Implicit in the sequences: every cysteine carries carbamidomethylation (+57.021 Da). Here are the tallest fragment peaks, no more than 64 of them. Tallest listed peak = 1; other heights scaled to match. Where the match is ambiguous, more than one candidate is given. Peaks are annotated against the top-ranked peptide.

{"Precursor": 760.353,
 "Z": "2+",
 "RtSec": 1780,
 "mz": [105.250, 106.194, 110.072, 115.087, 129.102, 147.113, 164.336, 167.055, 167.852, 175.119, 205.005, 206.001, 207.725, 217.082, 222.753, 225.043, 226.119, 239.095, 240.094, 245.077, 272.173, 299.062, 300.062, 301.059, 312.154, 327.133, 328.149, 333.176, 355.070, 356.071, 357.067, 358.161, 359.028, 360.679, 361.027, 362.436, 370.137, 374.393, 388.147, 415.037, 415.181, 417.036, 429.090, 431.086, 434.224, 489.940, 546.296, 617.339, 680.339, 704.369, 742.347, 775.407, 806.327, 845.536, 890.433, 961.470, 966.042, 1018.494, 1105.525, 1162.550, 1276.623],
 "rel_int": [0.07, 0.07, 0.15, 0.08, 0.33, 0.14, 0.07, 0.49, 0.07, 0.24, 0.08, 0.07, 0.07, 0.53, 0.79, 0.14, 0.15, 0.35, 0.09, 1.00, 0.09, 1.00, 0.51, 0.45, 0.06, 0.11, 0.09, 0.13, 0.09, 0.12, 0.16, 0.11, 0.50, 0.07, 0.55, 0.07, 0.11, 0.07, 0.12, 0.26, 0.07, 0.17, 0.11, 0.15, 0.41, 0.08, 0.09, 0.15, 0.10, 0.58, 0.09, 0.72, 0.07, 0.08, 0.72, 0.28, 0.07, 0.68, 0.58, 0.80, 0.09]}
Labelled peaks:
175.119,y1
217.082,a2
245.077,b2
358.161,b3
415.181,b4
546.296,y5
617.339,y6
704.369,y7
775.407,y8
890.433,y9
961.470,y10
1018.494,y11
1105.525,y12
1162.550,y13
Top hit: DELGSGADASATQAAR (0.99)
Modified residues: none | Theoretical neutral mass: 1518.6910 Da | Share of listed intensity explained: 42% | Bonds covered: 11 of 15 | Taxon: Homo sapiens

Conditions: The material is from Homo sapiens. Conditions of this sample: material: bladder tissue; method: LC-MS/MS, Q Exactive HF. For these spectra the fragmentation method was HCD.